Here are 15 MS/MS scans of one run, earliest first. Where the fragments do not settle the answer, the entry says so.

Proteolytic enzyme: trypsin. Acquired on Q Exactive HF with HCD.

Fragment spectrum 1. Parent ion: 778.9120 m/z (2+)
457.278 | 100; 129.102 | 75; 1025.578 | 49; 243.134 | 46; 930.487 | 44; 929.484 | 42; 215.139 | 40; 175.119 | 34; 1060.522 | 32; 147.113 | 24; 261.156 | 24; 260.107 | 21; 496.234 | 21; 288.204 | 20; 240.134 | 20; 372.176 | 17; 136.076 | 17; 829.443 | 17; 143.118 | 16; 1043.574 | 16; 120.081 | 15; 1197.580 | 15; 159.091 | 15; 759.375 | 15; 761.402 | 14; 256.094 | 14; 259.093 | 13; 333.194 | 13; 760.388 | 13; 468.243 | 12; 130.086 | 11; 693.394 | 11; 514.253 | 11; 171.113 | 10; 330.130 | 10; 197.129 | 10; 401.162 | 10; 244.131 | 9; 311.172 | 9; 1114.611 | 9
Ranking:
* GSEEKPPLQSAVWK selected as M+1 [low, 60%]
Fragment assignments: [(129.102, "y1-H2O"), (130.086, "y1-NH3"), (147.113, "y1"), (159.091, "imm. W"), (256.094, "b3-H2O"), (333.194, "y2"), (1025.578, "y9")]

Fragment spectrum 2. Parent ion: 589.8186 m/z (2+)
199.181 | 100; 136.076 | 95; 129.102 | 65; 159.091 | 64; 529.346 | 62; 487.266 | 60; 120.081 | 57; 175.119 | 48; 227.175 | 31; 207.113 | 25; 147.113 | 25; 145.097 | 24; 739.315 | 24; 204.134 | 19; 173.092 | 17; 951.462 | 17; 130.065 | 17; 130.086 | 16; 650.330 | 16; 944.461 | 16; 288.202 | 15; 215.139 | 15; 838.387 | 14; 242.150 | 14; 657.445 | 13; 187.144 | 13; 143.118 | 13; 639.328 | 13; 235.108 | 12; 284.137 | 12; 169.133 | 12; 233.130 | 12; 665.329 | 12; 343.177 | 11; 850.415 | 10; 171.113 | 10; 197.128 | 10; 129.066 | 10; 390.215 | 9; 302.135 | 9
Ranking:
* LLTAEYPWGK selected as M+1 [high, 99%]
Modified residues: none
Molecular formula: C57H84N12O15
Explained intensity: 59%
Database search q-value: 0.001
Fragment assignments: [(129.102, "y1-H2O"), (130.086, "y1-NH3"), (136.076, "imm. Y"), (145.097, "internal TA-CO"), (147.113, "y1"), (159.091, "imm. W"), (173.092, "internal TA"), (187.144, "internal LT-CO"), (197.128, "internal LT-H2O"), (199.181, "a2"), (204.134, "y2"), (215.139, "internal LT"), (227.175, "b2"), (302.135, "internal TAE"), (390.215, "y3"), (487.266, "y4"), (650.330, "y5"), (850.415, "y7"), (951.462, "y8")]

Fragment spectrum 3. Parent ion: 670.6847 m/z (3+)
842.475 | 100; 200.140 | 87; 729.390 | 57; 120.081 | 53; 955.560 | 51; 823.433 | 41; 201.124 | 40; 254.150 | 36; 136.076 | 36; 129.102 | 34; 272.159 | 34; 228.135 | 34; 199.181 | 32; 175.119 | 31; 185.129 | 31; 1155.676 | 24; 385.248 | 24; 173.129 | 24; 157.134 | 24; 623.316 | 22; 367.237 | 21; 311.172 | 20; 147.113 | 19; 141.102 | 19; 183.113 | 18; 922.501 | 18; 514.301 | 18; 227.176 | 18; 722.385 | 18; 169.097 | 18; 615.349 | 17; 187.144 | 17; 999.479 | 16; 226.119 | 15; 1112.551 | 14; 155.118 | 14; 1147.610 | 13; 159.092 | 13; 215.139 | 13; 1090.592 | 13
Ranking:
* NITISTTMGPAVTVNTNFK selected as M+1 [fairly high, 90%]
Modified residues: none
Molecular formula: C87H145N23O29S
Explained intensity: 41%
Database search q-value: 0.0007
Fragment assignments: [(120.081, "imm. F"), (129.102, "y1-H2O"), (147.113, "y1"), (200.140, "a2"), (226.119, "internal GPA"), (228.135, "b2"), (254.150, "internal AVT-H2O"), (272.159, "internal AVT"), (311.172, "b3-H2O"), (623.316, "y5"), (722.385, "y6"), (823.433, "y7"), (922.501, "y8"), (999.479, "b10-NH3"), (1090.592, "y10"), (1147.610, "y11")]

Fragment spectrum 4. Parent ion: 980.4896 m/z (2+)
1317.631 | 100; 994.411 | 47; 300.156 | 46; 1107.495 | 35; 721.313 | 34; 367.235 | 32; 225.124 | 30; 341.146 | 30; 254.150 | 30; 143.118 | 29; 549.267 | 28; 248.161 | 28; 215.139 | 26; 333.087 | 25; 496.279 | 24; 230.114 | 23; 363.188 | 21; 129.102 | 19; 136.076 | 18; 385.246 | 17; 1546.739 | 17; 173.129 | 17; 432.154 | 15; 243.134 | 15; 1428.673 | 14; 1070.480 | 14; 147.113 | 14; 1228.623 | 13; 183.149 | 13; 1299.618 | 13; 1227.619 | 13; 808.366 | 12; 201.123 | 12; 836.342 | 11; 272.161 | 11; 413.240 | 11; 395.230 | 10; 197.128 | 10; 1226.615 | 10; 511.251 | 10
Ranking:
* ELGITQPILGTDGWDDTK selected as M+1 [high, 98%]
Modified residues: none
Molecular formula: C86H135N21O31
Explained intensity: 63%
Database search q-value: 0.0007
Fragment assignments: [(129.102, "y1-H2O"), (147.113, "y1"), (215.139, "a2"), (225.124, "b2-H2O"), (230.114, "internal TQ"), (243.134, "b2"), (248.161, "y2"), (272.161, "a3"), (300.156, "b3"), (363.188, "y3"), (385.246, "a4"), (395.230, "b4-H2O"), (413.240, "b4"), (496.279, "b5-H2O"), (721.313, "y6"), (836.342, "y7"), (994.411, "y9"), (1107.495, "y10"), (1299.618, "y12-H2O"), (1317.631, "y12"), (1428.673, "y13-NH3"), (1546.739, "y14")]

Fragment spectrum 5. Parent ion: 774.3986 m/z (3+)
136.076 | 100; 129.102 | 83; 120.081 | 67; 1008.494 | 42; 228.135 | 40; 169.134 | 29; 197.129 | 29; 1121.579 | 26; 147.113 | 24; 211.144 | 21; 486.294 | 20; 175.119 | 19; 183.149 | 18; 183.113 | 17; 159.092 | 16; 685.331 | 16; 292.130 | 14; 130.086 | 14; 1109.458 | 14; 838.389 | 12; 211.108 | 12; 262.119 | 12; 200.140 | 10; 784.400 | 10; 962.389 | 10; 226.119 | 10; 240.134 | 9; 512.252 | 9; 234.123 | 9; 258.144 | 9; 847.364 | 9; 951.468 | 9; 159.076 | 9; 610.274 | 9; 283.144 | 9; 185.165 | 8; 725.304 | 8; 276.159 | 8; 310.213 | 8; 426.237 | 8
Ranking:
* LNFGGVIENVETREEFPLEK selected as M+1 [low, 60%]
Fragment assignments: [(120.081, "imm. F"), (129.102, "y1-H2O"), (130.086, "y1-NH3"), (147.113, "y1"), (200.140, "a2"), (211.108, "b2-NH3"), (228.135, "b2"), (258.144, "y2-H2O"), (262.119, "internal FGG"), (276.159, "y2"), (486.294, "y4")]

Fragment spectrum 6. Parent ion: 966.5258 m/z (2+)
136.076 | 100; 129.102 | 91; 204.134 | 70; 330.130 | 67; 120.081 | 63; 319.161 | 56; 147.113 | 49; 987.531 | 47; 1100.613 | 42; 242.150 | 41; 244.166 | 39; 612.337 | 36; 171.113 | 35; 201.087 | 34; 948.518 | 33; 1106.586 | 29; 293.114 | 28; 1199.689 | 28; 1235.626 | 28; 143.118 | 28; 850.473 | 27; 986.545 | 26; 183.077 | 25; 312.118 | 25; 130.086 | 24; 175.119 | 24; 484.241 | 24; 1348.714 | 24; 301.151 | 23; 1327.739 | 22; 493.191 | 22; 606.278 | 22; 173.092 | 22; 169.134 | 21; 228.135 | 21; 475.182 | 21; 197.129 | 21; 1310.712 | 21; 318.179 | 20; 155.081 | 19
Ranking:
* EAEYLQVIHFGTLLNGK [fairly high, 90%]
Modified residues: none
Molecular formula: C89H138N22O26
Explained intensity: 57%
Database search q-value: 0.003
Fragment assignments: [(120.081, "imm. F"), (129.102, "y1-H2O"), (130.086, "y1-NH3"), (136.076, "imm. Y"), (147.113, "y1"), (173.092, "a2"), (183.077, "b2-H2O"), (201.087, "b2"), (204.134, "y2"), (228.135, "internal QV"), (242.150, "internal LQ"), (293.114, "internal EY"), (301.151, "y3-NH3"), (312.118, "b3-H2O"), (318.179, "y3"), (330.130, "b3"), (475.182, "b4-H2O"), (493.191, "b4"), (606.278, "b5"), (986.545, "y9")]

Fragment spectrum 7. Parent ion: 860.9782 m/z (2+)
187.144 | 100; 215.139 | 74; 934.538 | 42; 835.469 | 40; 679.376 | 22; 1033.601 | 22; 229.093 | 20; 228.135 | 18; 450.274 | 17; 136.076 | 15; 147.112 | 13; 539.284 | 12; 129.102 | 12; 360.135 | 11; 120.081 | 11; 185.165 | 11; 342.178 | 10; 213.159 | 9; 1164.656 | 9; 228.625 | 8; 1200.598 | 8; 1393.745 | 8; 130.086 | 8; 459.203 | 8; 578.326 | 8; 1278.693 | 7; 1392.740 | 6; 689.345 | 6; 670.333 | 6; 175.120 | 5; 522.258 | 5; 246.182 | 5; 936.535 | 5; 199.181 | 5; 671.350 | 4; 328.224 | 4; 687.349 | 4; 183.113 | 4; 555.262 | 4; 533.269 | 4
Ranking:
* TLINNMVVGVTQGFVK selected as M+1 [high, 99%]
Modified residues: none
Molecular formula: C77H130N20O22S
Explained intensity: 84%
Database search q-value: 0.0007
Fragment assignments: [(120.081, "imm. F"), (129.102, "y1-H2O"), (130.086, "y1-NH3"), (147.112, "y1"), (187.144, "a2"), (215.139, "b2"), (228.135, "internal IN"), (229.093, "internal NN"), (246.182, "y2"), (328.224, "b3"), (342.178, "internal INN"), (360.135, "internal NNM"), (450.274, "y4"), (459.203, "internal NNMV"), (539.284, "b5-NH3"), (578.326, "y5"), (670.333, "b6-NH3"), (679.376, "y6"), (687.349, "b6"), (835.469, "y8"), (934.538, "y9"), (1033.601, "y10"), (1164.656, "y11"), (1278.693, "y12"), (1392.740, "y13"), (1393.745, "y13 isotope")]

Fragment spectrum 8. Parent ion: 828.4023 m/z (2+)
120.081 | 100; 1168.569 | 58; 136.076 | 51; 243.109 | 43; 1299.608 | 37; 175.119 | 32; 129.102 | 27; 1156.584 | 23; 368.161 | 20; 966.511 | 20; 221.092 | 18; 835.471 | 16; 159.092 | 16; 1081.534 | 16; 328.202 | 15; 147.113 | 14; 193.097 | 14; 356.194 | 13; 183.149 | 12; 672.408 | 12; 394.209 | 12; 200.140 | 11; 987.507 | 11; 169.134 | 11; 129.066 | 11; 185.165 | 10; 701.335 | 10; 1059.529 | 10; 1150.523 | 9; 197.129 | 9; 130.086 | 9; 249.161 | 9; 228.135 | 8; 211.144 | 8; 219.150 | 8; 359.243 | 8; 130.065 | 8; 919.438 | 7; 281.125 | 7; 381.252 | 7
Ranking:
* GYFMPPVVDMNWAK selected as M+1 [medium, 70%]
Fragment assignments: [(120.081, "imm. F"), (129.102, "y1-H2O"), (130.086, "y1-NH3"), (136.076, "imm. Y"), (147.113, "y1"), (159.092, "imm. W"), (193.097, "a2"), (200.140, "y2-H2O"), (221.092, "b2"), (368.161, "b3"), (1059.529, "y9"), (1156.584, "y10")]

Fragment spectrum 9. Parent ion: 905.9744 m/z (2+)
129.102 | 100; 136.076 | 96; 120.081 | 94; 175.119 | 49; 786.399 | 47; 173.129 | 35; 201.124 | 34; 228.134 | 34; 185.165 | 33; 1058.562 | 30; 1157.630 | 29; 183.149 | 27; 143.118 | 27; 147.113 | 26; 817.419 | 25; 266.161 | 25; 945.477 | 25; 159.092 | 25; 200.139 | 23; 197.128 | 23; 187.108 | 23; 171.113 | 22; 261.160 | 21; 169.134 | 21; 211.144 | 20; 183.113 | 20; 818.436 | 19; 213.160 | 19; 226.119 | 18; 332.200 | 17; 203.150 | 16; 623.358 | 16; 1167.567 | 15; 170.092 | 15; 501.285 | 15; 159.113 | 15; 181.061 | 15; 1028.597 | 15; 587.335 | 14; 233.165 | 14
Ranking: no reliable match

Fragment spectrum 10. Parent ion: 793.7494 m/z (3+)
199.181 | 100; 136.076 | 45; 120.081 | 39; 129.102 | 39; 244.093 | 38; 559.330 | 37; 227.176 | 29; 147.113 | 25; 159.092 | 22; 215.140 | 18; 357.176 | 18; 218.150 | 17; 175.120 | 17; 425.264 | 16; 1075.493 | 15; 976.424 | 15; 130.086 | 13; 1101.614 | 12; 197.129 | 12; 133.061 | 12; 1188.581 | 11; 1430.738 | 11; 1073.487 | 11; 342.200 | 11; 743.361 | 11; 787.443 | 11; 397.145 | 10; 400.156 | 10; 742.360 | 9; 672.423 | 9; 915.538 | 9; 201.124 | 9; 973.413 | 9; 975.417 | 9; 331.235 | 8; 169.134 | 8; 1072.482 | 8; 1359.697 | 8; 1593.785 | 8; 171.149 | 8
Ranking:
* LIDQLTTYAEEWKDIPMLAK selected as M+1 [high, 99%]
Modified residues: none
Molecular formula: C109H172N24O33S
Explained intensity: 69%
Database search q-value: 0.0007
Fragment assignments: [(129.102, "y1-H2O"), (130.086, "y1-NH3"), (136.076, "imm. Y"), (147.113, "y1"), (159.092, "imm. W"), (197.129, "internal LT-H2O"), (199.181, "a2"), (201.124, "y2-NH3"), (215.140, "internal LT"), (218.150, "y2"), (227.176, "b2"), (244.093, "internal DQ"), (331.235, "y3"), (342.200, "b3"), (357.176, "internal IDQ"), (559.330, "y5"), (787.443, "y7"), (915.538, "y8"), (1101.614, "y9"), (1359.697, "y11"), (1430.738, "y12"), (1593.785, "y13")]

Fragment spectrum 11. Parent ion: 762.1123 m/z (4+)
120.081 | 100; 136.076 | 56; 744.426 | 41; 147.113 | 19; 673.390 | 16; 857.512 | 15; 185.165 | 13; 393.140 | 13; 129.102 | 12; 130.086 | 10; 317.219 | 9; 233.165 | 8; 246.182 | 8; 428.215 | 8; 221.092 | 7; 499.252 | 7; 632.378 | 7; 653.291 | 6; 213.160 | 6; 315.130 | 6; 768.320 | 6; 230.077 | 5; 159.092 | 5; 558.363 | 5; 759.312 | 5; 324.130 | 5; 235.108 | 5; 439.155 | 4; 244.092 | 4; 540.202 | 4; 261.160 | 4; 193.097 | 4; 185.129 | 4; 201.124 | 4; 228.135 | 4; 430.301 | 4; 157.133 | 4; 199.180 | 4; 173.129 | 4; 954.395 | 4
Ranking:
* GEHDTIWDHIDDTIYGGDFLADQLAVK selected as M+1 [high, 99%]
Modified residues: none
Molecular formula: C136H198N34O46
Explained intensity: 88%
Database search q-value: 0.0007
Fragment assignments: [(120.081, "imm. F"), (129.102, "y1-H2O"), (130.086, "y1-NH3"), (136.076, "imm. Y"), (147.113, "y1"), (157.133, "internal LA-CO"), (159.092, "imm. W"), (185.129, "internal LA"), (193.097, "internal YG-CO"), (221.092, "internal YG"), (230.077, "internal GGD"), (233.165, "internal FL-CO"), (244.092, "internal DQ"), (246.182, "y2"), (261.160, "internal FL"), (315.130, "internal ADQ"), (317.219, "y3"), (324.130, "b3"), (393.140, "internal YGGD"), (428.215, "internal LADQ"), (430.301, "y4"), (439.155, "b4"), (540.202, "b5"), (558.363, "y5"), (653.291, "b6"), (673.390, "y6"), (744.426, "y7"), (759.312, "b13-H2O++"), (768.320, "b13++"), (857.512, "y8"), (954.395, "b8")]

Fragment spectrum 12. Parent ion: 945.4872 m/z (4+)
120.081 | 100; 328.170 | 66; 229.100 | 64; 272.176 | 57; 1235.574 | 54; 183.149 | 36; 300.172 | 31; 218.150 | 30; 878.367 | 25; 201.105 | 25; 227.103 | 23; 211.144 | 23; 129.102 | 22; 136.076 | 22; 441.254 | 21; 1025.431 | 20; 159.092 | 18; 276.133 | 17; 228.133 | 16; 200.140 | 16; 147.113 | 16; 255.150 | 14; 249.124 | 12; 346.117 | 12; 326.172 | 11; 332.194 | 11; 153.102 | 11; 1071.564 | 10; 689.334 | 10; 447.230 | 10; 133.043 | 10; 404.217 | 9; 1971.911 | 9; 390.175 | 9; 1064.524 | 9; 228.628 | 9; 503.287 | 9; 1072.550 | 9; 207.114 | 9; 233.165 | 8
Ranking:
* WIFQNPEVSFLNINVSEFHAYKLDGVQVVADAK selected as M+1 [low, 55%]
Fragment assignments: [(120.081, "imm. F"), (129.102, "y1-H2O"), (136.076, "imm. Y"), (147.113, "y1"), (159.092, "imm. W"), (200.140, "y2-H2O"), (218.150, "y2"), (272.176, "a2"), (300.172, "b2"), (326.172, "internal PEV"), (390.175, "internal FQN"), (404.217, "y4"), (503.287, "y5"), (689.334, "b5")]

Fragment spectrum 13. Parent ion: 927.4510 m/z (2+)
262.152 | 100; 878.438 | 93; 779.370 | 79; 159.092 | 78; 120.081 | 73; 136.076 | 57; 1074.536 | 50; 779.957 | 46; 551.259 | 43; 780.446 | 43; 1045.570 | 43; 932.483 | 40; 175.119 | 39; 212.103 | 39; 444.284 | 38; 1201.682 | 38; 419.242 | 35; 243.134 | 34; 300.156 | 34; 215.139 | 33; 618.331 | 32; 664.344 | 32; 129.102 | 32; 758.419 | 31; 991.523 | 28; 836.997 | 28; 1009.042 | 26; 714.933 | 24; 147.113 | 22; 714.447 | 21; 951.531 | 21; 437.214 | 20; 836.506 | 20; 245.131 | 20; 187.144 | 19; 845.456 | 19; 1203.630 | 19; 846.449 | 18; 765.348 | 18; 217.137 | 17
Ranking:
* FGLWFEPEMVC(+71.04)PISK [low, 40%]
Fragment assignments: [(120.081, "imm. F"), (129.102, "y1-H2O"), (147.113, "y1"), (159.092, "imm. W"), (444.284, "y4"), (618.331, "y5"), (1074.536, "y9")]

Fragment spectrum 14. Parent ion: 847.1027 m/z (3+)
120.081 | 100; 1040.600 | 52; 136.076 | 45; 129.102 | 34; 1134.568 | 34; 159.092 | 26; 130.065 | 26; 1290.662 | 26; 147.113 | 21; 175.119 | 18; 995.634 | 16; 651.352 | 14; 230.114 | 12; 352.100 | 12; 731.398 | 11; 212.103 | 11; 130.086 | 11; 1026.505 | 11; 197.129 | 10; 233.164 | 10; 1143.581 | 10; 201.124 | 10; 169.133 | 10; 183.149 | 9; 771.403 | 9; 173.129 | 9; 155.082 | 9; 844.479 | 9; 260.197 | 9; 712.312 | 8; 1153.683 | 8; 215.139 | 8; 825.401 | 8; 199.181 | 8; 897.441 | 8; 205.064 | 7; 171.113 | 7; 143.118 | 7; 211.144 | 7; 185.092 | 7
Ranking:
* RISDGEIWSVFIPGLEEGEIYK selected as M+2 [low, 60%]
Fragment assignments: [(120.081, "imm. F"), (129.102, "y1-H2O"), (130.086, "y1-NH3"), (136.076, "imm. Y"), (143.118, "internal GL-CO"), (147.113, "y1"), (155.082, "internal PG"), (159.092, "imm. W"), (171.113, "internal GL"), (173.129, "internal IS-CO"), (183.149, "internal IP-CO"), (201.124, "internal IS"), (211.144, "internal IP"), (771.403, "b7"), (1026.505, "b9-H2O"), (1134.568, "y10"), (1143.581, "b10")]

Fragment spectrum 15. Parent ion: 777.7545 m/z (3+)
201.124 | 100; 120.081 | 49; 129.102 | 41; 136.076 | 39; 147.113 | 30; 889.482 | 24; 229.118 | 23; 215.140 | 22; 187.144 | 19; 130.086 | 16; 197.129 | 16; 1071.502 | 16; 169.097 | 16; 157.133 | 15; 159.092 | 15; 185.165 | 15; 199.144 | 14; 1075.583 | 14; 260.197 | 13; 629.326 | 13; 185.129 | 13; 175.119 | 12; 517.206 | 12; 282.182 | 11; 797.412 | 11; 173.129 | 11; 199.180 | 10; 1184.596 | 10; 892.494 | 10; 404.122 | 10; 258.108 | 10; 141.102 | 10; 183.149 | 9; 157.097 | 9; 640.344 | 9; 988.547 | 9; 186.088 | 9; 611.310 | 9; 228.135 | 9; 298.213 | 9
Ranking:
* LTANTQPAILTMSVIC(+57.02)NELLK selected as M+1 [fairly high, 90%]
Modified residues: carbamidomethylation on C16
Molecular formula: C101H176N26O32S2
Explained intensity: 41%
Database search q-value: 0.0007
Fragment assignments: [(129.102, "y1-H2O"), (130.086, "y1-NH3"), (147.113, "y1"), (187.144, "y3++"), (197.129, "b2-H2O"), (215.140, "b2"), (260.197, "y2"), (282.182, "internal PAI"), (298.213, "internal AIL"), (404.122, "internal C(+57.02)NE"), (517.206, "internal IC(+57.02)NE"), (611.310, "b6-H2O"), (629.326, "b6"), (797.412, "b8"), (889.482, "y7"), (892.494, "b9-H2O"), (988.547, "y8"), (1075.583, "y9")]